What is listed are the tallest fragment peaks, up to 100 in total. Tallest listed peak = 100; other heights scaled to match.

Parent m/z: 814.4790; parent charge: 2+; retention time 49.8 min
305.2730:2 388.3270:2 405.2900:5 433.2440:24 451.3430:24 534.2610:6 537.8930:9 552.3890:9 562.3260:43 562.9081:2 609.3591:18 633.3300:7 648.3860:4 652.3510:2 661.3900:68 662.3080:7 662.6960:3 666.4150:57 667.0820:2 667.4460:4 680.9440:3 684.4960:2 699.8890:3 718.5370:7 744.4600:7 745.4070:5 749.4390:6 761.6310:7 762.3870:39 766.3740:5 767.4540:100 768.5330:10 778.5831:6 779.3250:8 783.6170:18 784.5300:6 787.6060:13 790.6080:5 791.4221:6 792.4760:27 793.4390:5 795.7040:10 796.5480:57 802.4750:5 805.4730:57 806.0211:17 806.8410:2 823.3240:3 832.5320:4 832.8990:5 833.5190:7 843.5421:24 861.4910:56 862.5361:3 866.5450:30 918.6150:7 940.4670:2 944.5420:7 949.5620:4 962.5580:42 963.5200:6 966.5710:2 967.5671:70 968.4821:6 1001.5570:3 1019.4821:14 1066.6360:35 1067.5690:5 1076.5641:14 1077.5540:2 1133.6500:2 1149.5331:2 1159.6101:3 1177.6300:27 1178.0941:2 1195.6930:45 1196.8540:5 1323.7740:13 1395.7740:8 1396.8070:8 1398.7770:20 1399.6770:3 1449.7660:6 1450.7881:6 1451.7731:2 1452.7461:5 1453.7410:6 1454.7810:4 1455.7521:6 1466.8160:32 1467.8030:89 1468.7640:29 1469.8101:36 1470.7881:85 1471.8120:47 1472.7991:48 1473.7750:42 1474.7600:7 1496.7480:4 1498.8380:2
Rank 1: [TMTpro]-QEVTVTGGTK[TMTpro] (99%)
Precursor mass error: -0.2 ppm
Explained intensity: 42%
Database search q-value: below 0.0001
Neutral mass: 1626.943 Da
Order not fixed by the main ion series: none
Assigned peaks:
ion	m/z
y2	552.39
y4	666.42
y5	767.45
y6	866.55
y7	967.57
y8	1066.64
y9	1195.69
b2	562.33
b3	661.39
b5	861.49
b6	962.56
b8	1076.56
b9	1177.63
y4-18	648.39
y5-18	749.44
y7-18	949.56
b4-17	745.41
b6-18	944.54
b7-18	1001.56
b9-18	1159.61
a1	405.29
a5	833.52
p-18(2+)	805.47
b8 isotope	1077.55

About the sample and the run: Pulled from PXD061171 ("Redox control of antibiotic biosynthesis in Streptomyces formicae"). Organism(s): Streptomyces formicae. Experimental condition: material: whole-cell biomass; medium: SFM agar; time: 5 days growth. The protease here was trypsin. Peptides were fragmented with CID and the spectra were recorded on Orbitrap Eclipse.